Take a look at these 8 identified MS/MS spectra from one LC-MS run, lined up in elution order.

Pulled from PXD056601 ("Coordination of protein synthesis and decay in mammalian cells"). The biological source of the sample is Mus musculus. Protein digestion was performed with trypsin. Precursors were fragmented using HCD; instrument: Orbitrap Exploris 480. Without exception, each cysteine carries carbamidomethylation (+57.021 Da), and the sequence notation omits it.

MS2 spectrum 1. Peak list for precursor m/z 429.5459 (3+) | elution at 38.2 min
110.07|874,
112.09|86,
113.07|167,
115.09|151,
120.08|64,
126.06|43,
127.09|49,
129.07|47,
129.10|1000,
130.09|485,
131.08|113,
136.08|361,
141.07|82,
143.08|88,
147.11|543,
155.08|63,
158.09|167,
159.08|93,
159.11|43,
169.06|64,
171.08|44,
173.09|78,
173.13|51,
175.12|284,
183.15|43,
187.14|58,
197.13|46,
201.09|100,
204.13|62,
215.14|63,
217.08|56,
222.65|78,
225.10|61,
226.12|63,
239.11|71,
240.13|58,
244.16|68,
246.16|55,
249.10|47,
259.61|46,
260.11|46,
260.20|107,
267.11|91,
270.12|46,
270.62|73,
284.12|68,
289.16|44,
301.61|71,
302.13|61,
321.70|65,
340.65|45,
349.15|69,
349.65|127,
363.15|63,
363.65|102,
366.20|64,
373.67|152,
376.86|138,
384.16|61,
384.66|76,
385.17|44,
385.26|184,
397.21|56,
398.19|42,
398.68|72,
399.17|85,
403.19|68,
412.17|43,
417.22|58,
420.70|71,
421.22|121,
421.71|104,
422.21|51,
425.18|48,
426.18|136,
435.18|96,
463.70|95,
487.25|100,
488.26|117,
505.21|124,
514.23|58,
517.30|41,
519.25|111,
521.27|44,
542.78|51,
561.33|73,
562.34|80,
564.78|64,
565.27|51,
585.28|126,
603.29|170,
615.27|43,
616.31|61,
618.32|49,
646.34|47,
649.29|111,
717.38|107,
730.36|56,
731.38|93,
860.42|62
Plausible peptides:
- SATWTYSTELK (prob. 0.98)
Precursor mass error: -2.5 ppm | Matched intensity: 29% | Backbone bonds with an ion: 5 of 10 | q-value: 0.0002
Ions assigned: 147.11 (y1) | 260.20 (y2) | 289.16 (y5^2) | 421.22 (y7^2) | 564.78 (y9^2) | 376.86 (y9^3) | 159.08 (b2) | 129.10 (y1-H2O) | 130.09 (y1-NH3) | 141.07 (b2-H2O) | 131.08 (a2) | 136.08 (imm. Y)

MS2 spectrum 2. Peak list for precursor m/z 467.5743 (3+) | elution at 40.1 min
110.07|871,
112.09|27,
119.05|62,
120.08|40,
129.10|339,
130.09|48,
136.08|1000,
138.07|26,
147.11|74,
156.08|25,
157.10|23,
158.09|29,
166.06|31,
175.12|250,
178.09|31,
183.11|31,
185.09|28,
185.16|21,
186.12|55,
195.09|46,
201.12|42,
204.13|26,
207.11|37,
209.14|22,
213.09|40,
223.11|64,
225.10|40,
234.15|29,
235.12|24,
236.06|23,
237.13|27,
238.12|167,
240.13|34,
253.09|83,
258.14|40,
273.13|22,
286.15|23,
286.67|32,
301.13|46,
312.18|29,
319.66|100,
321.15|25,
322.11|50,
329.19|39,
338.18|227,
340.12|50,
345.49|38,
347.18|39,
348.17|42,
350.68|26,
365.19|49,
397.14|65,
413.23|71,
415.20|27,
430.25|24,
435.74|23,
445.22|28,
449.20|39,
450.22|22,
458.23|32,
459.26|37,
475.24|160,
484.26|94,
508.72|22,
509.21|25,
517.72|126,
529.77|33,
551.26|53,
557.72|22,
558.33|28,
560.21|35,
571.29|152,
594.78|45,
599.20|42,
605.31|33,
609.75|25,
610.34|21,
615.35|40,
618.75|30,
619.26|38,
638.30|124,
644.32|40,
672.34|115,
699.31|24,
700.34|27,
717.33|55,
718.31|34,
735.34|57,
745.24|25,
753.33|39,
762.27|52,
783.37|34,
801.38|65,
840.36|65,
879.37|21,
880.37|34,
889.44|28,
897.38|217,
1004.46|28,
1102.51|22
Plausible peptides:
- IGKDSVETSATHR (prob. 0.99)
Precursor mass error: -3.2 ppm | Matched intensity: 27% | Backbone bonds with an ion: 9 of 12 | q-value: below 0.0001 | From protein: Dystonin (Dst, Q91ZU6) | Residues: 3931-3943
Ions assigned: 175.12 (y1) | 312.18 (y2) | 413.23 (y3) | 207.11 (y3^2) | 484.26 (y4) | 571.29 (y5) | 286.15 (y5^2) | 672.34 (y6) | 801.38 (y7) | 1102.51 (y10) | 644.32 (y12^2) | 365.19 (b7^2) | 158.09 (y1-NH3) | 783.37 (y7-H2O) | 450.22 (b9-H2O^2) | 110.07 (imm. H) | 112.09 (imm. R-NH3)
Further peaks fit a co-eluting peptide: YSDHGSDYHYR (3+), giving 338.18 (y2) | 475.24 (y3) | 560.21 (b5) | 638.30 (y4) | 753.33 (y5) | 762.27 (b7) | 840.36 (y6) | 897.38 (y7)

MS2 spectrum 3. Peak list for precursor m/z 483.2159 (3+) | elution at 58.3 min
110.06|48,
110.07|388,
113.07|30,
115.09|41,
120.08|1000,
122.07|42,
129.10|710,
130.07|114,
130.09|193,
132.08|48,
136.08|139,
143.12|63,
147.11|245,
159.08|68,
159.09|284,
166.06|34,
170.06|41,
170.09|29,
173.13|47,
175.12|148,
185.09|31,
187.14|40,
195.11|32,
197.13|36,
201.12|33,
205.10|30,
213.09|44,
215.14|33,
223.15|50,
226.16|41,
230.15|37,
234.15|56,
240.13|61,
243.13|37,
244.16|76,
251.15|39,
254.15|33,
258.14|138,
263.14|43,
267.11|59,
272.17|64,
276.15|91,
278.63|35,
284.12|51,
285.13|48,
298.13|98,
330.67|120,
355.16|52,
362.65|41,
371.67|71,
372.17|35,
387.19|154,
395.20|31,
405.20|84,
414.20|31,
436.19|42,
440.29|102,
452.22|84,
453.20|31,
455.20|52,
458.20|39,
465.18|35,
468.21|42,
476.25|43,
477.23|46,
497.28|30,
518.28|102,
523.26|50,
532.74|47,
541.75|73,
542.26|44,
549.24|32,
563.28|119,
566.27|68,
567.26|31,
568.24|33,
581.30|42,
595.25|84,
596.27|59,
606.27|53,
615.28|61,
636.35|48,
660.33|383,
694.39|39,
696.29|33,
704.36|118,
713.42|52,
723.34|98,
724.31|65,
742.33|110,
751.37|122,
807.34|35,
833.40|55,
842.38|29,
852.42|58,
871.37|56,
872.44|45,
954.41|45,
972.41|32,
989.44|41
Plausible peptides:
- SLHDDQWNYNR (prob. 0.99)
Precursor mass error: -1.2 ppm | Matched intensity: 15% | Backbone bonds with an ion: 7 of 10 | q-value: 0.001 | From protein: Tip-associated protein (Nxf3, Q4ZGD9) | Residues: 517-527
Ions assigned: 175.12 (y1) | 452.22 (y3) | 566.27 (y4) | 201.12 (b2) | 453.20 (b4) | 568.24 (b5) | 696.29 (b6) | 549.24 (y4-NH3) | 173.13 (a2) | 110.07 (imm. H) | 136.08 (imm. Y) | 159.09 (imm. W)
Further peaks fit a co-eluting peptide: FHRDADETKEWIEEK (4+), giving 147.11 (y1) | 276.15 (y2) | 285.13 (b2) | 405.20 (y3) | 518.28 (y4) | 704.36 (y5) | 742.33 (b6) | 833.40 (y6) | 871.37 (b7) | 972.41 (b8)

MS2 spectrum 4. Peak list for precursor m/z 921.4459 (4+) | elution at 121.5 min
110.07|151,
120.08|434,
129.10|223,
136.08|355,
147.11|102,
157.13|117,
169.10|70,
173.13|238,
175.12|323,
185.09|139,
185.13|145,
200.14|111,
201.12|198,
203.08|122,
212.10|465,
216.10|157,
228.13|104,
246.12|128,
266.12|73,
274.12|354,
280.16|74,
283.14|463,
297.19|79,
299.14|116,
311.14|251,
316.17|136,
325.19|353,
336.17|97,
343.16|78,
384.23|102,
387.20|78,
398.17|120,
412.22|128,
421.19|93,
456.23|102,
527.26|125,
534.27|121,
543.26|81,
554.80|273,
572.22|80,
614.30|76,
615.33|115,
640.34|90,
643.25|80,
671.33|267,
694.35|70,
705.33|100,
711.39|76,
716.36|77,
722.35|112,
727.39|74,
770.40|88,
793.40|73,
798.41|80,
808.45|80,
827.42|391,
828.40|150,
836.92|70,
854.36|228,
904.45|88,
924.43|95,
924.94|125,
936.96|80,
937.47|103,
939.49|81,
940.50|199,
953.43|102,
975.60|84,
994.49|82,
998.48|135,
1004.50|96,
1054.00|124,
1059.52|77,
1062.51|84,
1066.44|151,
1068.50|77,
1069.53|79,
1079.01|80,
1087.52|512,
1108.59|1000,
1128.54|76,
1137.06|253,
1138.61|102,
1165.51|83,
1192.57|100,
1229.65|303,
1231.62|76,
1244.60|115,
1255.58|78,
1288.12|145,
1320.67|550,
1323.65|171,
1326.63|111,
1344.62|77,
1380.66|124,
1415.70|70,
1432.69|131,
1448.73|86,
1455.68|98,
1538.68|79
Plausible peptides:
- FYSPNIMALASSQVGEDSLSHQPDPAIGVHLMDR (prob. 0.99)
Precursor mass error: -0.3 ppm | Matched intensity: 69% | Backbone bonds with an ion: 24 of 33 | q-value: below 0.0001 | From protein: GPI-anchor transamidase (Pigk, Q9CXY9) | Residues: 215-248
Ions assigned: 175.12 (y1) | 421.19 (y3) | 534.27 (y4) | 671.33 (y5) | 336.17 (y5^2) | 770.40 (y6) | 827.42 (y7) | 940.50 (y8) | 1108.59 (y10) | 554.80 (y10^2) | 1320.67 (y12) | 1448.73 (y13) | 793.40 (y14^2) | 836.92 (y15^2) | 936.96 (y17^2) | 994.49 (y18^2) | 1087.52 (y20^2) | 1137.06 (y21^2) | 1244.60 (y23^2) | 1288.12 (y24^2) | 1323.65 (y25^2) | 1415.70 (y27^2) | 311.14 (b2) | 398.17 (b3) | 722.35 (b6) | 924.43 (b8) | 716.36 (y13-NH3^2) | 828.40 (y15-NH3^2) | 1079.01 (y20-NH3^2) | 1128.54 (y21-NH3^2) | 1192.57 (y22-NH3^2) | 705.33 (b6-NH3) | 283.14 (a2) | 694.35 (a6) | 157.13 (internal AL-CO) | 169.10 (internal PA) | 173.13 (internal SL-CO) | 185.09 (internal SP) | 185.13 (internal AL) | 200.14 (internal NI-CO) | 201.12 (internal SL) | 203.08 (internal MA) | 212.10 (internal PN) | 216.10 (internal SQ) | 228.13 (internal NI) | 266.12 (internal HQ) | 299.14 (internal SPN) | 316.17 (internal IMA) | 325.19 (internal PNI) | 387.20 (internal MALA) | 412.22 (internal SPNI) | 456.23 (internal PNIM) | 527.26 (internal PNIMA) | 110.07 (imm. H) | 120.08 (imm. F) | 136.08 (imm. Y) | 937.47 (y17^2 13C)

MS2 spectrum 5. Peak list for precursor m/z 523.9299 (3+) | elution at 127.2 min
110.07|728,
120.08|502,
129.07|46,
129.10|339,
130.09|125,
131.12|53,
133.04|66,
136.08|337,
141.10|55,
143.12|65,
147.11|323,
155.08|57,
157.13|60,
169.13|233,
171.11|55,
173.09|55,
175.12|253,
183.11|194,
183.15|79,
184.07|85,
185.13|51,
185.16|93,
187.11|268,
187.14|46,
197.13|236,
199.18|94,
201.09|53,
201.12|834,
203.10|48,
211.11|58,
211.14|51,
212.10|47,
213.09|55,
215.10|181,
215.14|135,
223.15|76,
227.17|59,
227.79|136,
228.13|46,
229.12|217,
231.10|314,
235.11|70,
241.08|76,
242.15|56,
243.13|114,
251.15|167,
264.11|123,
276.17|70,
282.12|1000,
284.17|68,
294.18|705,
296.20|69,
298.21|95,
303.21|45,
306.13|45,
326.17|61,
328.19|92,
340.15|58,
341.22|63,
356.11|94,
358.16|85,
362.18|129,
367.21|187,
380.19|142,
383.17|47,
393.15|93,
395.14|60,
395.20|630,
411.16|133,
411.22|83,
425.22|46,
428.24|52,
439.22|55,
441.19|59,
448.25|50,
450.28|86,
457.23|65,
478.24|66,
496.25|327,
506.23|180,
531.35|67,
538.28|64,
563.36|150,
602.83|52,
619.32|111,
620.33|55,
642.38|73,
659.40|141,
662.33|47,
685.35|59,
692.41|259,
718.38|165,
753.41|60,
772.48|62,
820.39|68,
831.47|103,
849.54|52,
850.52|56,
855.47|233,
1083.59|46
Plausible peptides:
- DLEEDLYELFKR (prob. 0.99)
Precursor mass error: -2.8 ppm | Matched intensity: 23% | Backbone bonds with an ion: 9 of 11 | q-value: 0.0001 | From protein: Phosphatidylinositol 4-kinase type 2-alpha (Pi4k2a, Q2TBE6) | Residues: 396-407
Ions assigned: 175.12 (y1) | 303.21 (y2) | 450.28 (y3) | 563.36 (y4) | 692.41 (y5) | 855.47 (y6) | 428.24 (y6^2) | 1083.59 (y8) | 229.12 (b2) | 358.16 (b3) | 662.33 (y10-H2O^2) | 211.11 (b2-H2O) | 340.15 (b3-H2O) | 201.12 (a2) | 120.08 (imm. F) | 136.08 (imm. Y)

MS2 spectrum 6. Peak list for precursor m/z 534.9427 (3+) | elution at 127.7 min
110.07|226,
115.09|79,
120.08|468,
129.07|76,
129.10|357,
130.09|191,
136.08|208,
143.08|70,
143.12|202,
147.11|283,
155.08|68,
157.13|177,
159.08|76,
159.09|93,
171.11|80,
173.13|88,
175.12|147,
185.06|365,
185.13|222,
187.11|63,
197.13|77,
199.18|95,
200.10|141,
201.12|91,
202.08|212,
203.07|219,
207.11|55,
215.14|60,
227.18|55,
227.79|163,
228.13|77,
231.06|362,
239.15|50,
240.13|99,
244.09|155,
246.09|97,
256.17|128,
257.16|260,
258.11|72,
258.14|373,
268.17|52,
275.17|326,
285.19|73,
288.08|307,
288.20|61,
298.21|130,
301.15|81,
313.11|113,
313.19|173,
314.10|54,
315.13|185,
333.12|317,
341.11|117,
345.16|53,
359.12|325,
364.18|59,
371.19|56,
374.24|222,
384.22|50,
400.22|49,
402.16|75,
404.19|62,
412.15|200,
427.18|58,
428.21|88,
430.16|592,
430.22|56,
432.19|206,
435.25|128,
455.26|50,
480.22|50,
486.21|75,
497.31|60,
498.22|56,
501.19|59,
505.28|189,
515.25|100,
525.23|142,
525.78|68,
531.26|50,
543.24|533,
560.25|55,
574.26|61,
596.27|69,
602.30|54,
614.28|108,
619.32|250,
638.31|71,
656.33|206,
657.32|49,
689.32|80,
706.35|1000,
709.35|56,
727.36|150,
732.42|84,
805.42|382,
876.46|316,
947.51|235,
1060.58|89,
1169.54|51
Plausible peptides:
- GAAAALQGRTGRSCAR (prob. 0.90)
Precursor mass error: -6.6 ppm | Matched intensity: 10% | Backbone bonds with an ion: 6 of 15 | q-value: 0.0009 | From protein: Mitochondrial intermediate peptidase (Mipep, A6H611) | Residues: 17-32
Ions assigned: 175.12 (y1) | 706.35 (y6) | 404.19 (y7^2) | 129.07 (b2) | 200.10 (b3) | 455.26 (b6) | 689.32 (y6-NH3) | 345.16 (y6-NH3^2)

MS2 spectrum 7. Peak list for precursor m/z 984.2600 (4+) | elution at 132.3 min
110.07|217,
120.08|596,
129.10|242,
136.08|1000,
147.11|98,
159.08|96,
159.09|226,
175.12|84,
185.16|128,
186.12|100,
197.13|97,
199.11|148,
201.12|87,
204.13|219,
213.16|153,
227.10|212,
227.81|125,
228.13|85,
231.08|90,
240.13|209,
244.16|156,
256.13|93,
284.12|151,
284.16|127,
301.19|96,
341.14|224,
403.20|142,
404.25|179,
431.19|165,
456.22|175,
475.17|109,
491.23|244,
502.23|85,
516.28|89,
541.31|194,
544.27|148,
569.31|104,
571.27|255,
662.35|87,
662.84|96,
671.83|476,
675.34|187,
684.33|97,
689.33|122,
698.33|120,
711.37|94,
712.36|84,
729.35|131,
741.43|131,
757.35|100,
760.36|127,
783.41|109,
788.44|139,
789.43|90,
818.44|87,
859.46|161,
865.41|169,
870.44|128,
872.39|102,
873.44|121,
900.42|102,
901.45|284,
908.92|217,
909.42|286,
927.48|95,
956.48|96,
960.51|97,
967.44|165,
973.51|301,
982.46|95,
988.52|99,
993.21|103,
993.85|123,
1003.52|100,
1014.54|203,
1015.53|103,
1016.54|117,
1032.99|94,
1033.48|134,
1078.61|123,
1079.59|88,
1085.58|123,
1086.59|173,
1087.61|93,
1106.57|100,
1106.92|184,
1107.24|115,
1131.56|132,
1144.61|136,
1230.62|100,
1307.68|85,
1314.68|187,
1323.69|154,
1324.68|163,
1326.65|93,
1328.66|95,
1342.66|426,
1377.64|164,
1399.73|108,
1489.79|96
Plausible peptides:
- STLLATIQEHGYPTINLGIVGDNPDDLLNALNEGISR (prob. 0.90)
Precursor mass error: -0.3 ppm | Matched intensity: 19% | Backbone bonds with an ion: 9 of 36 | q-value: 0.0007 | From protein: Gephyrin (Gphn, Q8BUV3) | Residues: 561-597
Ions assigned: 175.12 (y1) | 675.34 (y6) | 788.44 (y7) | 859.46 (y8) | 973.51 (y9) | 1086.59 (y10) | 956.48 (y18^2) | 1314.68 (b12) | 870.44 (b16^2) | 544.27 (y5-NH3) | 284.16 (b3-H2O) | 1003.52 (b19-NH3^2) | 110.07 (imm. H) | 136.08 (imm. Y)

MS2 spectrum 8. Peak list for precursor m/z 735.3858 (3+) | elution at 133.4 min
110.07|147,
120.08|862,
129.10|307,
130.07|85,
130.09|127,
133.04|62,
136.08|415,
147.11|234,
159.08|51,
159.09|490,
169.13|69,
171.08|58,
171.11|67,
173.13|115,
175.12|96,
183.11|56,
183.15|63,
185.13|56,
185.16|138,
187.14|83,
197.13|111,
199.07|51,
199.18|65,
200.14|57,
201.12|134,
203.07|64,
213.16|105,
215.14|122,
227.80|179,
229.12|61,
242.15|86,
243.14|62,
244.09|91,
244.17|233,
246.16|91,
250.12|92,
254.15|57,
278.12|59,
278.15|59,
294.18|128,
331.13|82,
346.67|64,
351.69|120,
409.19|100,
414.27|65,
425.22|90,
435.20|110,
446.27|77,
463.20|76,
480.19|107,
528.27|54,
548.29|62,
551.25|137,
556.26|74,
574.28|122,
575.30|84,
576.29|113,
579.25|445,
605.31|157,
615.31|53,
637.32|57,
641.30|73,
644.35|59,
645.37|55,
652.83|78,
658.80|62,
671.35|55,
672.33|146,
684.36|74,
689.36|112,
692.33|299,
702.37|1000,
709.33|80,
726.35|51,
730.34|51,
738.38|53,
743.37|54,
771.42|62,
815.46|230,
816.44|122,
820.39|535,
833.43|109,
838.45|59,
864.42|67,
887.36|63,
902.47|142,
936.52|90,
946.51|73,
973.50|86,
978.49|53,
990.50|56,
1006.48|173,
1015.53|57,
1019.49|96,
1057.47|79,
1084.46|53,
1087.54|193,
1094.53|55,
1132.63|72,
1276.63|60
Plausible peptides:
- MPSLFISGLSDQLIPPVMMK (prob. 0.99)
Precursor mass error: -4.5 ppm | Matched intensity: 33% | Backbone bonds with an ion: 11 of 19 | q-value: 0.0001 | From protein: Protein ABHD13 (Abhd13, Q80UX8) | Residues: 258-277
Ions assigned: 147.11 (y1) | 278.15 (y2) | 409.19 (y3) | 605.31 (y5) | 702.37 (y6) | 351.69 (y6^2) | 815.46 (y7) | 576.29 (b5) | 689.36 (b6) | 833.43 (b8) | 946.51 (b9) | 1276.63 (b12) | 129.10 (y1-H2O) | 130.09 (y1-NH3) | 671.35 (b6-H2O) | 1015.53 (b10-H2O) | 548.29 (a5) | 294.18 (internal PPV) | 331.13 (internal SDQ) | 425.22 (internal PPVM) | 556.26 (internal PPVMM) | 120.08 (imm. F)